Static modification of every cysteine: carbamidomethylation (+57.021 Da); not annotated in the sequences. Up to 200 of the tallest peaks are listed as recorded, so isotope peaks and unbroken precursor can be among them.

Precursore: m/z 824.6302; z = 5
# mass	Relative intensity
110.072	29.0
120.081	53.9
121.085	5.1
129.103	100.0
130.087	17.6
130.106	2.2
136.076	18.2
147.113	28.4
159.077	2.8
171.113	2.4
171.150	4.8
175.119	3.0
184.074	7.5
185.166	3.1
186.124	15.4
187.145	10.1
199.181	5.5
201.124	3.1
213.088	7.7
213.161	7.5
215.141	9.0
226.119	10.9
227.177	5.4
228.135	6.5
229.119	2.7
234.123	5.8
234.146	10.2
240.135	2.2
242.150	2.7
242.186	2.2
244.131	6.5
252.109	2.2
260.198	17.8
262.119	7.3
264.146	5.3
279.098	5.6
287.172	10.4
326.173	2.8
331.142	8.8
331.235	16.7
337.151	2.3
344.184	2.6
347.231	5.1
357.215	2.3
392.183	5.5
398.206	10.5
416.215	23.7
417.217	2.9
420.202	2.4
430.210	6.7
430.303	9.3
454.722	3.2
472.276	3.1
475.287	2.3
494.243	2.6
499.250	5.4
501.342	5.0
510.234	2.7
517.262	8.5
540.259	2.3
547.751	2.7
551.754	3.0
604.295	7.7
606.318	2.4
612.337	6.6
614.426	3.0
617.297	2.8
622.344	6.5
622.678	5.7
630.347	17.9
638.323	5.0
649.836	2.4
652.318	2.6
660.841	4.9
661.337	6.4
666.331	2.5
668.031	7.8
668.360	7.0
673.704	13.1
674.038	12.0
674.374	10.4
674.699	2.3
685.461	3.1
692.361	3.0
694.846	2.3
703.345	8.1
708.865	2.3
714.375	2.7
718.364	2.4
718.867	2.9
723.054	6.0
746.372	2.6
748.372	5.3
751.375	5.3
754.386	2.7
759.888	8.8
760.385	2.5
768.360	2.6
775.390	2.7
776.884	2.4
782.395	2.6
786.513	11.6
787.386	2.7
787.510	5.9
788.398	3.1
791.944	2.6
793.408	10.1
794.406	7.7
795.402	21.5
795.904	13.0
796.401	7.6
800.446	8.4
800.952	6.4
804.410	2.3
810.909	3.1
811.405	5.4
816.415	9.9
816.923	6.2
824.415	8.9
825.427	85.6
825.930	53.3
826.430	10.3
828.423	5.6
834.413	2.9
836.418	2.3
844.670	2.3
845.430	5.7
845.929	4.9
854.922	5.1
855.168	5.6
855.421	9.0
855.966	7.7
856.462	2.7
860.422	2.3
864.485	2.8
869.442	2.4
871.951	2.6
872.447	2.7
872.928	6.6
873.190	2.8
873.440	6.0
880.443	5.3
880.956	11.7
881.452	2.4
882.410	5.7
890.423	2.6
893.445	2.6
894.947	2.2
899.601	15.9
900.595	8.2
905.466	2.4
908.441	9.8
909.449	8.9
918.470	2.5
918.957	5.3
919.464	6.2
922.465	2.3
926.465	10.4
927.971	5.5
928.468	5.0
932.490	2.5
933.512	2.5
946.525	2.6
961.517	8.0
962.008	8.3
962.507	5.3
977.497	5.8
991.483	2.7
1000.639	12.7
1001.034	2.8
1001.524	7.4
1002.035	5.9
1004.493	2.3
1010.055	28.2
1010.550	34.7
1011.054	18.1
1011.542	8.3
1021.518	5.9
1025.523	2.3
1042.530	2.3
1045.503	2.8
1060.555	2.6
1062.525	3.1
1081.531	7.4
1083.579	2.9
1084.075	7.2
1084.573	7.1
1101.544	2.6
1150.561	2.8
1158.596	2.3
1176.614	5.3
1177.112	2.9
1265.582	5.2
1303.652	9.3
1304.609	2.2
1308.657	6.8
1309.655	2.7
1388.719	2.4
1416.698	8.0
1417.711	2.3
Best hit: TGKETLYDLEDKINFSVFPGHQGGPHNHTITALAVALK
Confidence: confident
PTMs: none; Calculated monoisotopic mass: 4118.1225 Da; Error: -1.9 ppm; Explained intensity: 56%; From protein: Serine hydroxymethyltransferase, cytosolic (for, P34898); Location: 272-309; Protein's organism: Neurospora crassa; Stretches of unproven order: T1-G2, K12-N14, F15-S16, G23-H28
Peak identities: 110.072 Imm-H, 120.081 Imm-F, 121.085 Imm-F isotope, 129.103 y1-H2O, 130.087 y1-NH3, 130.106 y1-H2O isotope, 136.076 Imm-Y, 147.113 y1, 159.077 b2, 171.113 AV internal, 186.124 GK internal, 187.145 TL-CO internal, 201.124 DL-CO internal, 215.141 TL internal, 228.135 IN internal, 229.119 DL internal, 234.123 NF-CO internal, 242.150 AVA internal, 242.186 y2-H2O, 244.131 DK internal, 252.109 HN internal, 260.198 y2, 262.119 NF internal, 279.098 YD internal, 287.172 b3, 326.173 ETL-H2O internal, 331.235 y3, 344.184 ETL internal, 357.215 DKI internal, 392.183 LYD internal, 398.206 b4-H2O, 416.215 b4, 417.217 b4 isotope, 420.202 PGHQ internal, 430.303 y4, 454.722 b8 2+, 472.276 KETL internal, 499.250 b5-H2O, 501.342 y5, 517.262 b5, 612.337 b6-H2O, 614.426 y6, 622.344 y18 3+, 622.678 y18 3+ isotope, 630.347 b6, 673.704 y20 3+, 674.038 y20 3+ isotope, 674.374 y20 3+ 2nd isotope, 685.461 y7, 775.390 b7-H2O, 786.513 y8, 787.510 y8 isotope, 791.944 y16-NH3 2+, 793.408 b7, 794.406 b7 isotope, 800.446 y16 2+, 800.952 y16 2+ isotope, 810.909 b14 2+, 811.405 b14 2+ isotope, 855.966 y17-NH3 2+, 856.462 y17-NH3 2+ isotope, 864.485 y17 2+, 880.443 a8, 881.452 a8 isotope, 890.423 b8-H2O, 899.601 y9, 908.441 b8, 909.449 b8 isotope, 918.957 b16-H2O 2+, 919.464 b16-H2O 2+ isotope, 927.971 b16 2+, 928.468 b16 2+ isotope, 961.517 y19 2+, 977.497 b17 2+, 1000.639 y10, 1001.034 y20-H2O 2+, 1001.524 y20-NH3 2+, 1004.493 b9-NH3, 1010.055 y20 2+, 1010.550 y20 2+ isotope, 1011.054 y20 2+ 2nd isotope, 1021.518 b9, 1042.530 b18-NH3 2+, 1083.579 y21 2+, 1084.075 y21 2+ isotope, 1084.573 y21 2+ 2nd isotope, 1150.561 b10, 1265.582 b11, 1308.657 b24-H2O 2+

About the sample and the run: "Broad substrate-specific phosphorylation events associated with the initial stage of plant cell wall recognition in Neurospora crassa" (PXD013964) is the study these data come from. Taxonomy: Neurospora crassa. Conditions of this sample: strain: FGSC 2489; genotype: wild type; medium: Vogel's salts, pre-grown on 2% sucrose; treatment: D-xylose; dose: 2 mM; time: 2 minute. The peptides come from proteins digested with trypsin. Instrument: Q Exactive.